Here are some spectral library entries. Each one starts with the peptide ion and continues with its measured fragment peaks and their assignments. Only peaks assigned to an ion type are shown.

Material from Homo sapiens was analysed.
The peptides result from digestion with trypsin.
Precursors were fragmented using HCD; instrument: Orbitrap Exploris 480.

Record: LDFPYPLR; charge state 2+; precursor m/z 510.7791
120.081 <83%> (immonium F); 136.076 <24%> (immonium Y); 175.119 <10%> (y1); 201.123 <14%> (a2); 217.133 <4%> (internal FP-CO); 229.118 <39%> (b2);
233.128 <6%> (internal PY-CO); 245.129 <4%> (internal FP); 261.124 <3%> (internal PY); 266.150 <4%> (y4-NH3^2); 323.189 <26%> (y5^2); 348.188 <4%> (a3);
385.255 <29%> (y3); 396.723 <21%> (y6^2); 548.319 <13%> (y4); 628.344 <4%> (y5-NH3); 645.372 <100%> (y5); 792.439 <16%> (y6);
907.468 <15%> (y7)
Estimated confidence: near certain